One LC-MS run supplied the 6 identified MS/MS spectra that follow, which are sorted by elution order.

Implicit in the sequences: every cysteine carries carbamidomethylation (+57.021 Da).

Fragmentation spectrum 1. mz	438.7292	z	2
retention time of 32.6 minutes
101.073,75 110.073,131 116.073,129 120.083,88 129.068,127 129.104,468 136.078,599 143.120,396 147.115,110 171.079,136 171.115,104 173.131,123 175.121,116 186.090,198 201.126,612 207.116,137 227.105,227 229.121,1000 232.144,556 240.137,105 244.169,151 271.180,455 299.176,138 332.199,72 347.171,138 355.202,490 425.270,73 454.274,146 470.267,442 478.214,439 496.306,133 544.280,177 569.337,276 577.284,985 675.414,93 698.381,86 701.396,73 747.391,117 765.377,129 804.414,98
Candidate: AGGIVMDGR isolated at M+1
ID confidence: 99%
Matched intensity: 34%; Bond coverage: 8 of 8; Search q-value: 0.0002; Source protein: Cytidylate kinase (cmk, A0AAW9K8D0)
Fragment annotation: 101.073: a2; 129.068: b2; 175.121: y1; 186.090: b3; 232.144: y2; 271.180: a4; 299.176: b4; 347.171: y3; 478.214: y4; 577.284: y5; 747.391: y7; 804.414: y8

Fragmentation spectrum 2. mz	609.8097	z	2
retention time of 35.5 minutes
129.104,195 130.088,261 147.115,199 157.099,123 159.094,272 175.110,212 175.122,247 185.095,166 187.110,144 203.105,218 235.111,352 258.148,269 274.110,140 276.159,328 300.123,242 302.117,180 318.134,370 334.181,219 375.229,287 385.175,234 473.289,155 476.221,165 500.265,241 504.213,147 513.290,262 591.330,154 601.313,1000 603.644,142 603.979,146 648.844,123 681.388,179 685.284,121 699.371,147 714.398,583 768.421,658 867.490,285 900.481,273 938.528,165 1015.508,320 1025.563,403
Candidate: TTDWITSTHR isolated at M+1
ID confidence: 99%
Matched intensity: 45%; Bond coverage: 6 of 9; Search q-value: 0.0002; Source protein: Thiamine pyrophosphate-dependent dehydrogenase E1 component subunit alpha (RAK27_09520, A0AAW9K5G8)
Fragment annotation: 159.094: immonium W; 175.110: a2; 175.122: y1; 185.095: b2-18; 203.105: b2; 300.123: b3-18; 302.117: internal DW; 318.134: b3; 476.221: a4; 500.265: y4; 504.213: b4; 601.313: y5; 714.398: y6; 900.481: y7; 1015.508: y8

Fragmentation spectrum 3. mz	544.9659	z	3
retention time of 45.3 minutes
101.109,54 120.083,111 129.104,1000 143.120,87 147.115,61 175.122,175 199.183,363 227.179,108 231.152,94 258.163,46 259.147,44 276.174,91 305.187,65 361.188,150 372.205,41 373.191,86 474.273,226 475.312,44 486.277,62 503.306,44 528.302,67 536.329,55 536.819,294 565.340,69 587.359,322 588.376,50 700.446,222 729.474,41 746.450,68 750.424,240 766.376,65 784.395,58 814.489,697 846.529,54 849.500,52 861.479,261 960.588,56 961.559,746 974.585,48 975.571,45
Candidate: VKDPDQTVGQFLASK
ID confidence: 90%
Precursor error: +14.7 ppm; Matched intensity: 27%; Bond coverage: 5 of 14; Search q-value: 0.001; Source protein: Elongation factor Ts (tsf, A0AAW9JZS4); Peptide ends: one end was not made by the enzyme
Fragment annotation: 101.109: immonium K; 120.083: immonium F; 129.104: y1-18; 147.115: y1; 305.187: y3; 565.340: y5; 750.424: y7; 766.376: b7-18; 784.395: b7; 849.500: y8

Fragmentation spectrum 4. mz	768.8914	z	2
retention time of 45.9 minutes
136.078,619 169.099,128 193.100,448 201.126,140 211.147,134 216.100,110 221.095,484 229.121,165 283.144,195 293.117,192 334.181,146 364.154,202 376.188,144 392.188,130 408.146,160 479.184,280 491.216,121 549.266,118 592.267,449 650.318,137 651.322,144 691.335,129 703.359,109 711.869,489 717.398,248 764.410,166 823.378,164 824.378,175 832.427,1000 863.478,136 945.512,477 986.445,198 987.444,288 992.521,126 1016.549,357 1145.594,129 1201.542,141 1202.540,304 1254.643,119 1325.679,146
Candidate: IDYEAIN[+0.9840]GLATEAR
ID confidence: 90%
Precursor error: +14.0 ppm; Matched intensity: 46%; Bond coverage: 6 of 13; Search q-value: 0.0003; Source protein: tRNA uridine 5-carboxymethylaminomethyl modification enzyme MnmG (mnmG, A0AAW9JS94)
Fragment annotation: 136.078: immonium Y; 201.126: a2; 229.121: b2; 364.154: internal YEA; 392.188: b3; 408.146: internal DYE; 479.184: internal DYEA; 592.267: b5; 717.398: y7; 832.427: y8; 945.512: y9; 1016.549: y10; 1145.594: y11

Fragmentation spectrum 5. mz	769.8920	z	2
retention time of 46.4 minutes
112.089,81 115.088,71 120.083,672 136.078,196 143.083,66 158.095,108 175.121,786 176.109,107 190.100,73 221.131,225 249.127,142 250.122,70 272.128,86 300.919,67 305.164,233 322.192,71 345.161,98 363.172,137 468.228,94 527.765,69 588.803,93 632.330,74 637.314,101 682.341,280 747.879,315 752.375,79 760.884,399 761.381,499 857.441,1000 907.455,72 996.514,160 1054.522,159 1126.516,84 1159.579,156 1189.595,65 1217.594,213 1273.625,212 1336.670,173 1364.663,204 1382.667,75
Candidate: FTNYRPQFYFR
ID confidence: 99%
Precursor error: +14.8 ppm; Matched intensity: 85%; Bond coverage: 7 of 10; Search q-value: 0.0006; Peptide ends: one end was not made by the enzyme
Fragment annotation: 112.089: immonium R-17; 120.083: immonium F; 136.078: immonium Y; 158.095: y1-17; 175.121: y1; 221.131: a2; 249.127: b2; 305.164: y2-17; 322.192: y2; 345.161: b3-18; 363.172: b3; 468.228: y3-17; 527.765: b8^2; 632.330: y4; 637.314: y9-17^2; 682.341: b5; 760.884: prec-18^2; 761.381: prec-17^2; 857.441: y6; 907.455: b7; 996.514: y7-17; 1054.522: b8; 1159.579: y8-17; 1189.595: a9; 1217.594: b9; 1273.625: y9-17; 1336.670: a10; 1364.663: b10

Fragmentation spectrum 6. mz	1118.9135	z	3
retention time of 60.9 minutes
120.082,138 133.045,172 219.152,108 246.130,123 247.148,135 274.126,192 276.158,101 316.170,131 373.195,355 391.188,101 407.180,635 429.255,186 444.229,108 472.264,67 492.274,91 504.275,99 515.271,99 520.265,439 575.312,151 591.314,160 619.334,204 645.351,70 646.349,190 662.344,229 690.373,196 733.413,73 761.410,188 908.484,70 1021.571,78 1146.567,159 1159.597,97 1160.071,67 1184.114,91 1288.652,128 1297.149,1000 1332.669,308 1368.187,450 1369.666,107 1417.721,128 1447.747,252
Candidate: FVCLVAAPEGVQALQDAHPDVDIYVAALDEK isolated at M+1
ID confidence: 99%
Matched intensity: 82%; Bond coverage: 15 of 30; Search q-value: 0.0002; Source protein: Uracil phosphoribosyltransferase (upp, A0AAW9K1K4)
Fragment annotation: 120.082: immonium F; 133.045: immonium C(cam); 219.152: a2; 246.130: internal CL-28; 247.148: b2; 274.126: internal CL; 276.158: y2; 373.195: internal VCL; 391.188: y3; 407.180: b3; 472.264: internal VCLV; 492.274: a4; 504.275: y4; 520.265: b4; 575.312: y5; 619.334: b5; 646.349: y6; 690.373: b6; 733.413: a7; 761.410: b7; 908.484: y8; 1021.571: y9; 1184.114: y22^2; 1288.652: y24-17^2; 1297.149: y24^2; 1332.669: y25^2; 1368.187: y26^2; 1417.721: y27^2; 1447.747: y13

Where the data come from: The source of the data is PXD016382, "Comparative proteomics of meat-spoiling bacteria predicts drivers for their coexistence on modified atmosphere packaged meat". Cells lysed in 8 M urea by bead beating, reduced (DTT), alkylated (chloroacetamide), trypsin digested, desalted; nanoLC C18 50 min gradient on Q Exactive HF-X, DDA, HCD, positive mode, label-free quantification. Experimental condition: material: bacterial cells; medium: meat simulation medium; time: exponential growth phase. Proteins were proteolysed with trypsin. Instrument used: Q Exactive HF-X. Fragmentation used: HCD.